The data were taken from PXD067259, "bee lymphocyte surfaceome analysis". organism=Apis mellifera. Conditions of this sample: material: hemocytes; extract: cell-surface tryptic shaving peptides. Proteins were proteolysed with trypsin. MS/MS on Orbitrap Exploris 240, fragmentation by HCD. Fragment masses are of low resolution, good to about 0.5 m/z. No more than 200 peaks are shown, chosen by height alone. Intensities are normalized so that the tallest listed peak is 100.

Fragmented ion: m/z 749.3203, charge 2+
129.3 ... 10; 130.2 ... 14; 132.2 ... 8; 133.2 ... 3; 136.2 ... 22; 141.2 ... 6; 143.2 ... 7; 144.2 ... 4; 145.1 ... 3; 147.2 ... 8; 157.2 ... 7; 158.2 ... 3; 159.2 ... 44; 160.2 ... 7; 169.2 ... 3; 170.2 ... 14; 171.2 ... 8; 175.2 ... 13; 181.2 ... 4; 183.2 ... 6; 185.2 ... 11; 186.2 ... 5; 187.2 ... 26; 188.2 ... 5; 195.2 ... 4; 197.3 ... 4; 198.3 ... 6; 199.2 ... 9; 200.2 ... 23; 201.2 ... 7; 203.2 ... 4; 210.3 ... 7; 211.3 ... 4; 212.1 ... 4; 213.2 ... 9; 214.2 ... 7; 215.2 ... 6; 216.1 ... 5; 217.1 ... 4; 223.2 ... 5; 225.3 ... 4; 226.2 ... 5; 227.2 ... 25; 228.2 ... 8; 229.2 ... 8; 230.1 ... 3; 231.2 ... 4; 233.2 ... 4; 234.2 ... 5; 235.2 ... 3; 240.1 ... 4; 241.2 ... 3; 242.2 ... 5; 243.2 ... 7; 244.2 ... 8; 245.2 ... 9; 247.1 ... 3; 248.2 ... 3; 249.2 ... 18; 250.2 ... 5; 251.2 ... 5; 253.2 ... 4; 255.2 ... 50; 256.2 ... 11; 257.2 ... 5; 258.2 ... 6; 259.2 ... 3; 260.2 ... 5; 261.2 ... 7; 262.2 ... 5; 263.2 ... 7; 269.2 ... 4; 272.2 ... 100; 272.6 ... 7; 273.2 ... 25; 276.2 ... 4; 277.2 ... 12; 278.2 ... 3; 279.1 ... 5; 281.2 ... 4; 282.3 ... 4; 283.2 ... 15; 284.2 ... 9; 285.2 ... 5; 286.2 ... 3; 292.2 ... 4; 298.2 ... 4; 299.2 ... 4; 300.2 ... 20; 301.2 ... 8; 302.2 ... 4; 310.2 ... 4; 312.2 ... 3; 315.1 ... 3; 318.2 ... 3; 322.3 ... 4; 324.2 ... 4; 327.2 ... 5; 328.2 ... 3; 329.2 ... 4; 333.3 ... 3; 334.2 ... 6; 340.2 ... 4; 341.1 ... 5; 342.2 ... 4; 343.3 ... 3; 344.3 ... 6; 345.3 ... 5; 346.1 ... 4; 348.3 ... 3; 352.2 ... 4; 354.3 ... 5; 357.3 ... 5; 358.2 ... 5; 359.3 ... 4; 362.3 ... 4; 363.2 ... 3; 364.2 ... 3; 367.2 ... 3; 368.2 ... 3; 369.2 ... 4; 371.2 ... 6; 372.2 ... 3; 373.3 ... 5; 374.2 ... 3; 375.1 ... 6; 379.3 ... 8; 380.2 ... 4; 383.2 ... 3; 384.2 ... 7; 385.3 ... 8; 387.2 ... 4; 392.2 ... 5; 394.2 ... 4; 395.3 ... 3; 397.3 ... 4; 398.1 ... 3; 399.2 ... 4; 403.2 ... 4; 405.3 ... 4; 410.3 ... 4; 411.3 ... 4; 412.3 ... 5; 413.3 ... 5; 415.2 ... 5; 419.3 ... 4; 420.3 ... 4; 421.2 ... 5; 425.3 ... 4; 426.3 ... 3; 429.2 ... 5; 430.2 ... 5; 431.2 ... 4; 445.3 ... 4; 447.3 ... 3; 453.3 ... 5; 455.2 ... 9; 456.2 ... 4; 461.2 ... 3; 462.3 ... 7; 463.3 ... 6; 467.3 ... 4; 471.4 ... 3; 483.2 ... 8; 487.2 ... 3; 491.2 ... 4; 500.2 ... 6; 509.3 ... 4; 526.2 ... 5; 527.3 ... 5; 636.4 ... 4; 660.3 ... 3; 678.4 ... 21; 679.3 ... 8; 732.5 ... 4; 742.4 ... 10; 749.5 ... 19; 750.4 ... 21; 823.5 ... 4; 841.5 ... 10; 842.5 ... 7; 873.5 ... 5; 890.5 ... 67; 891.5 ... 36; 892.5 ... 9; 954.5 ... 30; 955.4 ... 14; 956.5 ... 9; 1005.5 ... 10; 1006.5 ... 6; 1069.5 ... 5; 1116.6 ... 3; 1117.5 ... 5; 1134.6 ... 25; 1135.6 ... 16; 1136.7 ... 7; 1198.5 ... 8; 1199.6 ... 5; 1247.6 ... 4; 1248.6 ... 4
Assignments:
ion	m/z
y1	175.2
y2	322.3
y3	379.3
y6	742.4
y8	954.5
y9	1069.5
y10	1198.5
b2	300.2
b3-18	411.3
a2	272.2
y8 13C	955.4
y10 13C	1199.6
Sequence: WIEDPDSEM(+15.99)GFR (prob. 0.99)
Modified residues: oxidation on M9 | Elemental formula: C65H92N16O23S | Calculated monoisotopic mass: 1496.6242 Da | Intensity explained: 14% | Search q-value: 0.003 | Source protein: protein-glutamine gamma-glutamyltransferase (LOC409425, A0A7M7L9D1) | Residues: 416-427 | Observed mass: 1496.626 Da